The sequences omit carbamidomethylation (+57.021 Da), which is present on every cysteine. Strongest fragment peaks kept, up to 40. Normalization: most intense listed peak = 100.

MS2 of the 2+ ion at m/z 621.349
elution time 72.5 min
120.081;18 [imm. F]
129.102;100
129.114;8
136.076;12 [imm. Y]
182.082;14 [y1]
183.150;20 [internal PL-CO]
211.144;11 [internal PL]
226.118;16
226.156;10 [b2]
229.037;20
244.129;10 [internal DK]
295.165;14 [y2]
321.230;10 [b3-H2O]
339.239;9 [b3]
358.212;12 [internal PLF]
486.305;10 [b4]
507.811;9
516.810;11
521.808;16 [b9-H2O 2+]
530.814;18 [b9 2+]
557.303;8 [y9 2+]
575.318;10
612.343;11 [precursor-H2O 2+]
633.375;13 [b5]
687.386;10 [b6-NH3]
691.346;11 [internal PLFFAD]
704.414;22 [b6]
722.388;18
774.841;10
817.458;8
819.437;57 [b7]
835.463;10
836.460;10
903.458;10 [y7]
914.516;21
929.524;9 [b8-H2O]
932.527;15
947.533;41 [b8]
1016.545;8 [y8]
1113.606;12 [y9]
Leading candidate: KPLFFADKLY
Confidence: firm, 99%
Modifications: none; Backbone bonds with an ion: 9 of 9; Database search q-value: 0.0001; Protein match: Annexin A6 (ANXA6, P08133); Taxon: Homo sapiens

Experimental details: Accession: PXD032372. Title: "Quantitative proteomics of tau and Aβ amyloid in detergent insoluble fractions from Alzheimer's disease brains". Organism(s): Homo sapiens. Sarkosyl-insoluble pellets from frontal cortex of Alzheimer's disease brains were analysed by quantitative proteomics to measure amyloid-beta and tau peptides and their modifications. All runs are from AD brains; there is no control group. The proteins were cleaved with Lys-N. Precursors were fragmented using HCD; instrument: Orbitrap Eclipse.